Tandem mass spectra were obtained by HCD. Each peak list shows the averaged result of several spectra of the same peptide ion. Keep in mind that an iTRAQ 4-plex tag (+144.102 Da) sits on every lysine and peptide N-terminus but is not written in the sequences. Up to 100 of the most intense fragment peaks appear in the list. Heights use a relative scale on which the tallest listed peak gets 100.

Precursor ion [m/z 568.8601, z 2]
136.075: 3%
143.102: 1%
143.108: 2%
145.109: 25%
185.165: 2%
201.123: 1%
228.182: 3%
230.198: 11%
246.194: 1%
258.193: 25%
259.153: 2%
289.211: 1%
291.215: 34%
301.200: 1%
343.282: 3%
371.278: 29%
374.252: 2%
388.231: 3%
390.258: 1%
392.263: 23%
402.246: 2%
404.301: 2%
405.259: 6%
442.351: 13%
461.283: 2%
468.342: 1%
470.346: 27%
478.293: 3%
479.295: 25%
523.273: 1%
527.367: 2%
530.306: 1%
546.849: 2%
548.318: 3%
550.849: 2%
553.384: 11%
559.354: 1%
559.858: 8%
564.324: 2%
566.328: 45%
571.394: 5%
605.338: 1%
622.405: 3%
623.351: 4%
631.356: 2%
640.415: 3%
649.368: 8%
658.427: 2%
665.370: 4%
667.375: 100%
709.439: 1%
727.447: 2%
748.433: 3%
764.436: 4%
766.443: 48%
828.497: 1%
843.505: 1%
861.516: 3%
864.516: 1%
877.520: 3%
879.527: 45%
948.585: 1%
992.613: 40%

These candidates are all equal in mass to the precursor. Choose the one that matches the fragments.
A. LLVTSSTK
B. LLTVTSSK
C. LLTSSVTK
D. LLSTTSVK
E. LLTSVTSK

A; LLVTSSTK.

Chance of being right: 99%
Fragment matches:
* 291.215 = y1 +K
* 392.263 = y2 +T
* 479.295 = y3 +S
* 566.328 = y4 +S
* 667.375 = y5 +T
* 766.443 = y6 +V
* 879.527 = y7 +L
* 258.193 = b1 +L
* 371.278 = b2 +L
* 470.346 = b3 +V
* 571.394 = b4 +T
* 658.427 = b5 +S
* 374.252 = y2-H2O
* 461.283 = y3-H2O
* 548.318 = y4-H2O
* 649.368 = y5-H2O
* 748.433 = y6-H2O
* 861.516 = y7-H2O
* 553.384 = b4-H2O
* 640.415 = b5-H2O
* 727.447 = b6-H2O
* 828.497 = b7-H2O
* 230.198 = a1
* 343.282 = a2
* 442.351 = a3
* 559.858 = precursor-H2O^2
* 201.123 = VT internal
* 145.109 = intact tag